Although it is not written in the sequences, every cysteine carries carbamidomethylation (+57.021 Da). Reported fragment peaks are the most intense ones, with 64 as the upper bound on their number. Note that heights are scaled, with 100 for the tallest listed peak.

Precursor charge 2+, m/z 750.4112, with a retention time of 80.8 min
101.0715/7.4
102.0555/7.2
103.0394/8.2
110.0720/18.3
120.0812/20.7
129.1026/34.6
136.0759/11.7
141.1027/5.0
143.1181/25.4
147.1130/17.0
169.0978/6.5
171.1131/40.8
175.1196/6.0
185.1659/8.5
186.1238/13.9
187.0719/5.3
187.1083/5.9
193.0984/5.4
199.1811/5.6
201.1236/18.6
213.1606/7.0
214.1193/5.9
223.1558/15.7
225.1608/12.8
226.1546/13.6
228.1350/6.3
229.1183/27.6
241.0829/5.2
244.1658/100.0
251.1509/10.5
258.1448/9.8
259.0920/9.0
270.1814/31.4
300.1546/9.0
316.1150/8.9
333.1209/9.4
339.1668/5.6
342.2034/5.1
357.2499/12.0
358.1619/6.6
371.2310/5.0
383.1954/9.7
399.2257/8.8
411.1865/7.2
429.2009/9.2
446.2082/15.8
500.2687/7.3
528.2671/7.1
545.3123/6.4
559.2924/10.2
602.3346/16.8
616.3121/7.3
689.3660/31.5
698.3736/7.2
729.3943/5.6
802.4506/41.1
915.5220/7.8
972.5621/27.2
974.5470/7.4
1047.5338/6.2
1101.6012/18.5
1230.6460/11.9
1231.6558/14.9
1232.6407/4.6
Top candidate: GLVEEGIISGGMIPK
Confidence: very strong, 99%
Modified residues: none | Calculated monoisotopic mass: 1498.8065 Da | Precursor mass error: +0.9 ppm | Intensity explained: 71% | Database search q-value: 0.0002 | Species: Marchantia polymorpha | Neutral mass: 1498.808 Da
Labelled peaks: 147.1130 y1+; 244.1658 y2+; 357.2499 y3+; 545.3123 y5+; 602.3346 y6+; 689.3660 y7+; 802.4506 y8+; 972.5621 y10+; 1101.6012 y11+; 1230.6460 y12+; 171.1131 b2+; 270.1814 b3+; 399.2257 b4+; 528.2671 b5+; 698.3736 b7+; 129.1026 y1-H2O+; 226.1546 y2-H2O+; 143.1181 a2+; 371.2310 a4+; 500.2687 a5+; 185.1659 LV-CO internal; 187.0719 EG internal; 201.1236 IS internal; 213.1606 LV internal; 229.1183 VE internal; 241.0829 EE-H2O internal; 258.1448 ISG internal; 259.0920 EE internal; 300.1546 EGI internal; 316.1150 EEG internal; 333.1209 SGGM internal; 342.2034 LVE internal; 358.1619 VEE internal; 429.2009 EEGI internal; 102.0555 E immonium; 1231.6558 y12+ isotope

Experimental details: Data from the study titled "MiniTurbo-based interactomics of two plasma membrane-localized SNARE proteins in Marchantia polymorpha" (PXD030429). Origin (species): Marchantia polymorpha. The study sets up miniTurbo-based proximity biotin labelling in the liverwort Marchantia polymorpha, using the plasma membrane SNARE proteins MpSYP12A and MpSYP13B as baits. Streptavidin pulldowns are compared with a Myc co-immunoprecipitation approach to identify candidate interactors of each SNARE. Proteolysis was carried out with trypsin. MS instrument: Q Exactive | fragmentation: HCD.